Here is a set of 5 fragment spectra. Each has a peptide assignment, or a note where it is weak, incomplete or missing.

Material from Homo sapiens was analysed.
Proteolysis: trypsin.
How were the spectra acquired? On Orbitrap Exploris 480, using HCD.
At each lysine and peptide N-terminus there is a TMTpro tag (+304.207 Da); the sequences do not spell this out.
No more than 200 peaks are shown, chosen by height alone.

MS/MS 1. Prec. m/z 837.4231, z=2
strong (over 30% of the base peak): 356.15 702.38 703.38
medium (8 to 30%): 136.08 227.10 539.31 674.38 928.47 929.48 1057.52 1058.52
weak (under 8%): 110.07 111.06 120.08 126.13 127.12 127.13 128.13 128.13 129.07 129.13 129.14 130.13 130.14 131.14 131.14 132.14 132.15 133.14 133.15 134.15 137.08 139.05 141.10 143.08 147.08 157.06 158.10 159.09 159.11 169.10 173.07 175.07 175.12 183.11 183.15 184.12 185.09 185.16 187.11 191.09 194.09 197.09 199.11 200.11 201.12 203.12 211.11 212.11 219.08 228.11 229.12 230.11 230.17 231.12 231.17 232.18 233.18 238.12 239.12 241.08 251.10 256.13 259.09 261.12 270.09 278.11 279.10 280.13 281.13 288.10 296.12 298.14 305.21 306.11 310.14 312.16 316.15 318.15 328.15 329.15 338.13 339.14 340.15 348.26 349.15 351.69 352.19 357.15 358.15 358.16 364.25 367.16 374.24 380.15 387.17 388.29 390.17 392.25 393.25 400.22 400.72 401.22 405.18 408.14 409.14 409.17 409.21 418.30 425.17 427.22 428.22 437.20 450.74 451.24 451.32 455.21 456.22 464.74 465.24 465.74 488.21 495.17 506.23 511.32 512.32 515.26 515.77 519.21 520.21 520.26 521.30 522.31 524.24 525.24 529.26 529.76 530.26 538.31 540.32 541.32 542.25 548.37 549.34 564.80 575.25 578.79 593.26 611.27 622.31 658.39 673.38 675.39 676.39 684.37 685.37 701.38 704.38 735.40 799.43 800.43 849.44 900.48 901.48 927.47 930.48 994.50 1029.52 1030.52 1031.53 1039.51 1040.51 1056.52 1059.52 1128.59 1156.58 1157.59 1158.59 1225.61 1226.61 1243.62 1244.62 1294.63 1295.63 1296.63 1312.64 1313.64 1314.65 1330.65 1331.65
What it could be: no peptide assigned

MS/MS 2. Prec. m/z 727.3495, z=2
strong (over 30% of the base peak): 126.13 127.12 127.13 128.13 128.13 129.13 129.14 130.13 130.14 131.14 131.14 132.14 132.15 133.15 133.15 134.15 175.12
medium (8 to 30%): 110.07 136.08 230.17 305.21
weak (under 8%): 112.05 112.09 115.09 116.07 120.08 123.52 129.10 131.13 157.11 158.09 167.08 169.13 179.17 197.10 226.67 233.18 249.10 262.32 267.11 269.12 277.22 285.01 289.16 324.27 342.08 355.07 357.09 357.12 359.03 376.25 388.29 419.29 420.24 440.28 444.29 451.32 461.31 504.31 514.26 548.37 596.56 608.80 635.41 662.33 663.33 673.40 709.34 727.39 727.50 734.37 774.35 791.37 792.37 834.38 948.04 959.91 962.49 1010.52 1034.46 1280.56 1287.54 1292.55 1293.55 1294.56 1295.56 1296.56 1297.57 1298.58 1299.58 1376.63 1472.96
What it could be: {"DQDEMNLER": "60%"}
Peak identities:
112.09,Imm-R-NH3
126.13,tag reporter
127.12,tag reporter
127.13,tag reporter
128.13,tag reporter
128.13,tag reporter
129.13,tag reporter
129.14,tag reporter
130.13,tag reporter
130.14,tag reporter
131.13,tag reporter
131.14,tag reporter
131.14,tag reporter
132.14,tag reporter
132.15,tag reporter
133.15,tag reporter
133.15,tag reporter
134.15,tag reporter
157.11,y1-H2O
158.09,y1-NH3
175.12,y1
305.21,cleaved tag
420.24,b1
514.26,y4-NH3
662.33,y5
663.33,b3
791.37,y6
792.37,y6 iso1
1034.46,y8

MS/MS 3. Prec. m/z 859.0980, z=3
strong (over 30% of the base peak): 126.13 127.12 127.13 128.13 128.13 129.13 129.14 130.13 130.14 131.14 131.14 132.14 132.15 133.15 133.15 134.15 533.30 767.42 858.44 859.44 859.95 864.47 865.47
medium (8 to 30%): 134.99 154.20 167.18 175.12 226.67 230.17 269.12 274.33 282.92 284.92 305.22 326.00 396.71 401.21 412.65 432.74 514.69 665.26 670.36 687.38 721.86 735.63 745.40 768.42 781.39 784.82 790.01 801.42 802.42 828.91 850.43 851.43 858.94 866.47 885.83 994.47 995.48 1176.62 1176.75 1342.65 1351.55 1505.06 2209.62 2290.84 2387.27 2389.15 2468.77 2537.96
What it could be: no reliable match

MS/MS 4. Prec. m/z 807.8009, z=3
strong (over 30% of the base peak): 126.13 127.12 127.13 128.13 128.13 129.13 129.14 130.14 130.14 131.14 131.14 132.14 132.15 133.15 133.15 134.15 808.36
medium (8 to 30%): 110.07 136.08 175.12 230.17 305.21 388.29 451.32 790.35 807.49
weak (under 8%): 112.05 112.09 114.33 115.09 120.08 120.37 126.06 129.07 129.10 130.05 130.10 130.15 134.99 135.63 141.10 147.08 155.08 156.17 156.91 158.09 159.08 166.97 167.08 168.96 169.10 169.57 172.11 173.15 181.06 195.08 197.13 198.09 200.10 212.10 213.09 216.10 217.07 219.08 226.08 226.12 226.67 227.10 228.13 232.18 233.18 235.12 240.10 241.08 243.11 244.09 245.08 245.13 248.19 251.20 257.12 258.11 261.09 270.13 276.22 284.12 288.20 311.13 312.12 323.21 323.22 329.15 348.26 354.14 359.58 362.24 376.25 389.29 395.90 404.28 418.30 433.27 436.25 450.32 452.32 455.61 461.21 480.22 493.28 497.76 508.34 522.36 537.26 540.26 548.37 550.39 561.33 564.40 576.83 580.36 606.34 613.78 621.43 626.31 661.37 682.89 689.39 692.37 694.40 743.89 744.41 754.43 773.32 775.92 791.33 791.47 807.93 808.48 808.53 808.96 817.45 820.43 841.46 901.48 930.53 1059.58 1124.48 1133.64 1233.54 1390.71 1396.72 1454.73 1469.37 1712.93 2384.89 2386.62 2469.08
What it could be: no peptide assigned

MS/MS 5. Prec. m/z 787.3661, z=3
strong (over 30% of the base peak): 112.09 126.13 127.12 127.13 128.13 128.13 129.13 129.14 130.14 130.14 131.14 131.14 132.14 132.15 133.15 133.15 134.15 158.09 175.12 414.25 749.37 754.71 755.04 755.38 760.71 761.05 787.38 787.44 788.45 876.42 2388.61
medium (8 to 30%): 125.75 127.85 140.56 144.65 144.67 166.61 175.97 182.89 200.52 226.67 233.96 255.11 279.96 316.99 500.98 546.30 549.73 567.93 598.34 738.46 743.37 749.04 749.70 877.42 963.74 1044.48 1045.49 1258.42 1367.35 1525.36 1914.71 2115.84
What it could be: unassigned